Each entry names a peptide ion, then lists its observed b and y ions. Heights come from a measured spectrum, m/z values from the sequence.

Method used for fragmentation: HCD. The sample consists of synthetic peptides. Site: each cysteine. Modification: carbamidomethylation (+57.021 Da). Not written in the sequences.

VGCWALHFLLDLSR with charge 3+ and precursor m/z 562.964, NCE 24
• 157.10(0.10) <b2>
• 175.12(0.04) <y1>
• 317.13(0.12) <b3>
• 375.24(0.05) <y3>
• 412.70(0.04) <b7(2+)>
• 486.23(0.04) <b8(2+)>
• 490.26(0.08) <y4>
• 500.78(0.09) <y8(2+)>
• 542.77(0.03) <b9(2+)>
• 557.32(0.07) <y9(2+)>
• 592.84(0.16) <y10(2+)>
• 603.35(0.17) <y5>
• 685.88(0.39) <y11(2+)>
• 716.43(0.08) <y6>
• 756.89(0.04) <b13(2+)>
• 765.90(0.26) <y12(2+)>
• 794.41(1.00) <y13(2+)>
• 863.50(0.08) <y7>
• 1000.56(0.04) <y8>

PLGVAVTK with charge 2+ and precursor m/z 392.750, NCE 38
• 147.11(0.45) <y1>
• 211.14(0.26) <b2>
• 248.16(1.00) <y2>
• 268.17(0.31) <b3>
• 347.23(0.34) <y3>
• 367.23(0.16) <b4>
• 418.27(0.29) <y4>
• 438.27(0.25) <b5>
• 517.33(0.06) <y5>
• 537.34(0.02) <b6>
• 574.36(0.45) <y6>
• 687.44(0.25) <y7>

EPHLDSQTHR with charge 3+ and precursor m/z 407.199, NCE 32
• 156.59(0.23) <y2(2+)>
• 175.12(0.78) <y1>
• 207.12(0.08) <y3(2+)>
• 312.18(0.73) <y2>
• 314.66(0.10) <y5(2+)>
• 364.16(0.04) <b3>
• 372.18(0.06) <y6(2+)>
• 413.23(1.00) <y3>
• 428.72(0.05) <y7(2+)>
• 497.25(0.19) <y8(2+)>
• 541.28(0.08) <y4>
• 628.32(0.18) <y5>
• 679.30(0.08) <b6>
• 743.34(0.28) <y6>
• 856.43(0.14) <y7>

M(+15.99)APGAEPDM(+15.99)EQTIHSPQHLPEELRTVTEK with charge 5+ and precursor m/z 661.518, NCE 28
• 147.11(0.23) <y1>
• 219.08(0.84) <b2>
• 373.15(0.04) <b4>
• 377.20(0.04) <y3>
• 401.22(0.15) <y10(3+)>
• 423.76(0.20) <y7(2+)>
• 444.19(0.12) <b5>
• 484.60(0.07) <y12(3+)>
• 488.28(0.09) <y8(2+)>
• 559.64(0.09) <y14(3+)>
• 573.23(0.23) <b6>
• 588.65(0.07) <y15(3+)>
• 601.32(1.00) <y10(2+)>
• 634.33(0.24) <y16(3+)>
• 657.87(0.21) <y11(2+)>
• 672.03(0.09) <y17(3+)>
• 705.71(0.13) <y18(3+)>
• 726.40(0.16) <y12(2+)>
• 748.40(0.14) <y19(3+)>
• 791.41(0.15) <y20(3+)>
• 838.95(0.30) <y14(2+)>
• 840.42(0.22) <y21(3+)>
• 878.77(0.07) <y22(3+)>
• 882.47(0.24) <y15(2+)>
• 911.12(0.44) <y23(3+)>
• 943.44(0.18) <b25(3+)>
• 951.00(0.29) <y16(2+)>
• 1201.64(0.48) <y10>

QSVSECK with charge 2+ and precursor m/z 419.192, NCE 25
• 147.11(0.28) <y1>
• 216.10(0.08) <b2>
• 307.14(0.42) <y2>
• 311.65(0.10) <y5(2+)>
• 315.17(0.01) <b3>
• 436.19(0.17) <y3>
• 523.22(1.00) <y4>
• 622.29(0.27) <y5>
• 691.27(0.03) <b6>
• 709.32(0.10) <y6>

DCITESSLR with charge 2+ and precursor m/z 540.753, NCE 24
• 175.12(0.02) <y1>
• 276.06(0.68) <b2>
• 288.20(0.01) <y2>
• 346.68(0.01) <y6(2+)>
• 375.24(0.04) <y3>
• 389.15(0.14) <b3>
• 403.22(0.01) <y7(2+)>
• 462.27(0.16) <y4>
• 483.24(0.04) <y8(2+)>
• 490.20(0.07) <b4>
• 591.31(0.21) <y5>
• 619.24(0.01) <b5>
• 692.36(1.00) <y6>
• 706.27(0.01) <b6>
• 805.44(0.60) <y7>

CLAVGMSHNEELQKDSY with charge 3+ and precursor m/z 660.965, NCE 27
• 182.08(0.03) <y1>
• 269.11(0.03) <y2>
• 274.12(0.39) <b2>
• 345.16(0.44) <b3>
• 444.23(0.09) <b4>
• 485.72(0.01) <b9(2+)>
• 512.24(0.13) <y4>
• 563.26(0.01) <y9(2+)>
• 614.76(0.01) <b11(2+)>
• 631.79(0.03) <y10(2+)>
• 632.29(0.03) <b6>
• 640.29(0.06) <y5>
• 675.30(0.07) <y11(2+)>
• 740.82(0.04) <y12(2+)>
• 753.38(0.04) <y6>
• 769.33(0.56) <y13(2+)>
• 818.87(0.40) <y14(2+)>
• 854.39(1.00) <y15(2+)>
• 856.89(0.01) <b15(2+)>
• 882.42(0.07) <y7>
• 910.93(0.06) <y16(2+)>
• 1011.46(0.04) <y8>
• 1125.51(0.06) <y9>
• 1262.56(0.01) <y10>
• 1349.60(0.02) <y11>

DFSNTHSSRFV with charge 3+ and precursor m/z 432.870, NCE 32
• 118.09(0.18) <y1>
• 366.69(0.35) <y6(2+)>
• 395.16(0.09) <b7(2+)>
• 417.22(0.19) <y7(2+)>
• 474.24(0.13) <y8(2+)>
• 508.29(0.25) <y4>
• 517.75(0.60) <y9(2+)>
• 595.32(1.00) <y5>
• 732.38(0.49) <y6>
• 833.43(0.22) <y7>

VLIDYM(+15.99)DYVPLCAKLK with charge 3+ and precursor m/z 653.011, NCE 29
• 147.11(0.03) <y1>
• 213.16(0.37) <b2>
• 260.20(0.03) <y2>
• 326.24(0.02) <b3>
• 366.73(0.01) <y6(2+)>
• 388.29(0.03) <y3>
• 415.25(0.25) <y7(2+)>
• 441.27(0.02) <b4>
• 459.33(0.04) <y4>
• 464.79(0.01) <y8(2+)>
• 603.83(0.01) <y10(2+)>
• 604.33(0.02) <b5>
• 619.36(0.10) <y5>
• 677.35(0.04) <y11(2+)>
• 732.44(0.04) <y6>
• 751.37(0.02) <b6>
• 758.88(0.11) <y12(2+)>
• 816.39(0.20) <y13(2+)>
• 829.50(1.00) <y7>
• 866.40(0.13) <b7>
• 872.94(0.30) <y14(2+)>
• 928.56(0.12) <y8>
• 1029.46(0.05) <b8>
• 1091.63(0.06) <y9>
• 1128.53(0.01) <b9>
• 1206.66(0.08) <y10>
• 1353.69(0.01) <y11>
• 1631.78(0.01) <y13>

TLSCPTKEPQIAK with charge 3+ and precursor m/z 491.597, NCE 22
• 147.11(0.01) <y1>
• 215.14(0.15) <b2>
• 218.15(0.01) <y2>
• 278.68(0.01) <y5(2+)>
• 302.17(0.01) <b3>
• 331.23(0.01) <y3>
• 343.20(0.01) <y6(2+)>
• 407.25(0.01) <y7(2+)>
• 457.77(0.01) <y8(2+)>
• 459.22(0.01) <b8(2+)>
• 459.29(0.01) <y4>
• 506.30(0.08) <y9(2+)>
• 556.35(0.02) <y5>
• 571.78(0.01) <b10(2+)>
• 586.31(0.03) <y10(2+)>
• 628.32(0.11) <b11(2+)>
• 629.83(1.00) <y11(2+)>
• 660.30(0.01) <b6>
• 663.84(0.01) <b12(2+)>
• 685.39(0.01) <y6>
• 686.37(0.07) <y12(2+)>
• 788.40(0.01) <b7>
• 813.48(0.01) <y7>
• 914.53(0.01) <y8>
• 917.44(0.01) <b8>
• 1011.58(0.02) <y9>
• 1142.55(0.01) <b10>

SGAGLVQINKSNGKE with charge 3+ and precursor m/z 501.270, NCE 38
• 145.06(1.00) <b2>
• 148.06(0.97) <y1>
• 216.10(0.20) <b3>
• 273.12(0.12) <b4>
• 276.16(0.16) <y2>
• 333.18(0.11) <y3>
• 386.20(0.10) <b5>
• 447.22(0.08) <y4>
• 485.27(0.04) <b6>
• 509.27(0.09) <y9(2+)>
• 534.25(0.22) <y5>
• 558.80(0.18) <y10(2+)>
• 615.35(0.05) <y11(2+)>
• 643.86(0.07) <y12(2+)>
• 662.35(0.17) <y6>
• 776.39(0.30) <y7>
• 889.47(0.30) <y8>
• 1017.53(0.16) <y9>
• 1116.60(0.07) <y10>

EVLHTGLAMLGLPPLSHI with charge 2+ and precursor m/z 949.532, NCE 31
• 229.12(0.06) <b2>
• 269.16(0.21) <y2>
• 342.20(0.02) <b3>
• 356.19(0.15) <y3>
• 479.26(0.11) <b4>
• 533.29(0.02) <b10(2+)>
• 566.33(0.10) <y5>
• 580.31(0.12) <b5>
• 637.33(0.06) <b6>
• 663.38(1.00) <y6>
• 750.41(0.07) <b7>
• 776.47(0.03) <y7>
• 778.93(0.05) <y15(2+)>
• 821.45(0.10) <b8>
• 833.49(0.11) <y8>
• 835.48(0.03) <y16(2+)>
• 883.98(0.02) <b17(2+)>
• 946.57(0.06) <y9>
• 952.49(0.09) <b9>
• 1065.58(0.09) <b10>
• 1077.61(0.05) <y10>
• 1122.60(0.17) <b11>
• 1148.65(0.06) <y11>
• 1235.68(0.21) <b12>
• 1318.76(0.09) <y13>
• 1419.80(0.09) <y14>